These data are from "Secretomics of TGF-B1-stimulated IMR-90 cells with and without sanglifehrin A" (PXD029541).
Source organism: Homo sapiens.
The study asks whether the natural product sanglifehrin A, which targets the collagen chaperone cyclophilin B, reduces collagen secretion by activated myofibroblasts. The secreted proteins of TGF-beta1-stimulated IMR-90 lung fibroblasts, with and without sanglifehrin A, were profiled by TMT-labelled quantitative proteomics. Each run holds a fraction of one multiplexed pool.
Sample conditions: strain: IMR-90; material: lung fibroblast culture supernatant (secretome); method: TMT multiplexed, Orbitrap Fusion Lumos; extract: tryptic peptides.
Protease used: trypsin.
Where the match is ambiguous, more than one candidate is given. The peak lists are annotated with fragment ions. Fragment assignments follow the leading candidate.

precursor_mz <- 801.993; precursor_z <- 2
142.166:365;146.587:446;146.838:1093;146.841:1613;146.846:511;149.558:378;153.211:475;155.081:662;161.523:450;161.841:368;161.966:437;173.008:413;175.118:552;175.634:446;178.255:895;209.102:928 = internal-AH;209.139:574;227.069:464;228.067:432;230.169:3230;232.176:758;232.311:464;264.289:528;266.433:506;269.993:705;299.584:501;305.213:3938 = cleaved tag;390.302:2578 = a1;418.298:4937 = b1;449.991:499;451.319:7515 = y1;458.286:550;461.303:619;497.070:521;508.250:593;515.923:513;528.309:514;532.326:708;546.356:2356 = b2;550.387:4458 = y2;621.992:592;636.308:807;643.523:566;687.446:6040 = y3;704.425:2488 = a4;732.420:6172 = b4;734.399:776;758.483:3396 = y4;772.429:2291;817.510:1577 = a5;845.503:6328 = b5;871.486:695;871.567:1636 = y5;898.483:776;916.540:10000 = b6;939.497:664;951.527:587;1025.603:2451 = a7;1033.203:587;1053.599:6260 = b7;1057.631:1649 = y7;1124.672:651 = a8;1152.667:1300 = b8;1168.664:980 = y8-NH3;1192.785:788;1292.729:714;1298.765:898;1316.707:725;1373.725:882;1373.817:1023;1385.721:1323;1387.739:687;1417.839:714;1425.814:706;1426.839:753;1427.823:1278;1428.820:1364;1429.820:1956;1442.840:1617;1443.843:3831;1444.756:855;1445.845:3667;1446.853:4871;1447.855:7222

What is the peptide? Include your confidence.
[TMTpro]-LQGEIAHVK[TMTpro]
How sure: 99%

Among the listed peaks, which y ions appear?
y1, y2, y3, y4, y5 and y7.

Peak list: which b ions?
b1, b2, b4, b5, b6, b7 and b8.

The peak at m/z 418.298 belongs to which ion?
The peak at m/z 418.298 is b1: the first residue (L), charge 1+.